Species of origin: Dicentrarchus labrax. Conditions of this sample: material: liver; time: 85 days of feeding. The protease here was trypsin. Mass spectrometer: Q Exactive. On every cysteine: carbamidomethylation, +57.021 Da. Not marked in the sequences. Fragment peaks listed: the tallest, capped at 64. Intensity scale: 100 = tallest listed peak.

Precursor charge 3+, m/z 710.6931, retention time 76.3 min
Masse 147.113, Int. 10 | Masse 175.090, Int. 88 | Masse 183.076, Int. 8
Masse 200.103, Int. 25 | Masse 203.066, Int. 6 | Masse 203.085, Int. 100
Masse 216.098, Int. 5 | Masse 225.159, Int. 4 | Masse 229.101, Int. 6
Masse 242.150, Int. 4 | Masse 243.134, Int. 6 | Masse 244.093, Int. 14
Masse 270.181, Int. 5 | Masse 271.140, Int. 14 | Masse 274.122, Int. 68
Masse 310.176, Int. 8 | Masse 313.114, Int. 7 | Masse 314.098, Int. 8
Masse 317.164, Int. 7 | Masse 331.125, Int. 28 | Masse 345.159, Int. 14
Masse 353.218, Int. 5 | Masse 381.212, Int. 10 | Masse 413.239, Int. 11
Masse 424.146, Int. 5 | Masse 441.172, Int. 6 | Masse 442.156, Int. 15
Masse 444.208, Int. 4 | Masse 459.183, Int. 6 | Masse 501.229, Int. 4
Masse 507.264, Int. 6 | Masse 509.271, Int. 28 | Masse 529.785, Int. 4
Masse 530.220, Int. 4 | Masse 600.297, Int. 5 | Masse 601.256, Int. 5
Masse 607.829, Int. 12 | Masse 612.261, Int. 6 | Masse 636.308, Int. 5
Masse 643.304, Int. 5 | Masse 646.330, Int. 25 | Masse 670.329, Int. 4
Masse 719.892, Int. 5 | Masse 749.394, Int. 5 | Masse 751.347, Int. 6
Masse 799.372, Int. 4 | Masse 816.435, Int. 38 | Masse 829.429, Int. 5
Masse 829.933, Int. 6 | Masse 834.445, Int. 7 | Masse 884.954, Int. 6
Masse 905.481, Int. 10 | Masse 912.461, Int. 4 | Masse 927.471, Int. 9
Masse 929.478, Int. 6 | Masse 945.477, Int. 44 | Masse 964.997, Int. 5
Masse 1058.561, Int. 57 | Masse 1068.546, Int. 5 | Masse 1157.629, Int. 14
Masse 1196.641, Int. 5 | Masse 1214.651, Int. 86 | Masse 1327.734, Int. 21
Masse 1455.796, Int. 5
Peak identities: y1 (147.113); y2 (310.176); y3 (381.212); y5 (509.271); y6 (646.330); y8 (816.435); y9 (945.477); y10 (1058.561); y10++ (529.785); y11 (1157.629); y12 (1214.651); y12++ (607.829); y13 (1327.734); y14 (1455.796); y16++ (829.429); b2 (203.085); b3 (274.122); b4 (345.159); y9-H2O (927.471); y12-H2O (1196.641); y14-NH3++ (719.892); y17-NH3++ (884.954); a2 (175.090); a4 (317.164); internal AQ (200.103); internal SD (203.066); internal QS (216.098); internal QI (242.150); internal IE (243.134); internal DQ (244.093); internal IGV (270.181); internal AAQ (271.140); internal QSD-H2O (313.114); internal QSD (331.125); internal IEGL (413.239); internal SDQI (444.208); internal QSDQ (459.183); y16++ isotope (829.933)
Peptide call: AMAAQSDQIGVIEGLHGAAYK (99%)
Mods: none
Monoisotopic mass: 2129.0575 Da
Error: -0.0 ppm
Explained intensity: 84%
Backbone bonds with an ion: 16 of 20
Measured neutral mass: 2129.057 Da
Order not shown by the fragments: A1-M2, S6-D7, G14-L15, G17-A18